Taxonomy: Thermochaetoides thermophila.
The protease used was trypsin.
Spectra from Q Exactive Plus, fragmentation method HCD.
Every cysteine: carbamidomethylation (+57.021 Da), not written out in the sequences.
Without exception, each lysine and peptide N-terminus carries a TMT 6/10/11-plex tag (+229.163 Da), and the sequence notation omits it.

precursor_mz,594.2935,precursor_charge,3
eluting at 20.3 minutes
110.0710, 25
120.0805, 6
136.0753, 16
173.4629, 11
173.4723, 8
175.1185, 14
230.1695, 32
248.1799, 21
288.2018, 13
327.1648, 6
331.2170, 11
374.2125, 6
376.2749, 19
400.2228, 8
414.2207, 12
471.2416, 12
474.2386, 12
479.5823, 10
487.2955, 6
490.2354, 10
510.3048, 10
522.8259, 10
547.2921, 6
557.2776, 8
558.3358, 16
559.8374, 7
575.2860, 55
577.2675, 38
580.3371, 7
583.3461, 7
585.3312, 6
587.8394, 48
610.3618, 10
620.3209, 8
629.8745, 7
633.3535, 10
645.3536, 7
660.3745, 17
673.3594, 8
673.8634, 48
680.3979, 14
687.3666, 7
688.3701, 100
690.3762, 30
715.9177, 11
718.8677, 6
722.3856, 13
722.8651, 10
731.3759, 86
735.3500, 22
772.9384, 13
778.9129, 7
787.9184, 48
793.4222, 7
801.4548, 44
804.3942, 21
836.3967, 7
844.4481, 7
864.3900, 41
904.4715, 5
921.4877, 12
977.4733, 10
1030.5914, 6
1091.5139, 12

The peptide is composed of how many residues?
The peptide has 13 residues.

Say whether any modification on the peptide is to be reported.
No.

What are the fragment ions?
  864.39 b5
  577.27 y5
  230.17 intact tag
  735.35 b4
  804.39 y7
  175.12 y1
  1091.51 b7
  490.24 y4
  977.47 b6
  620.32 b3
  836.40 a5
  120.08 Imm-F

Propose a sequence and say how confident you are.
FQDDELNISSNNR
Estimated confidence: 99%
Other candidates: none found

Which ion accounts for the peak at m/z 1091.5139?
At m/z 1091.5139 the ion is b7, which denotes the first 7 residues (FQDDELN), charge 1+.

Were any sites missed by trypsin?
Missed cleavages: none.

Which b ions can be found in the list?
b3, b4, b5, b6 and b7.

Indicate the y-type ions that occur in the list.
y1, y4, y5 and y7.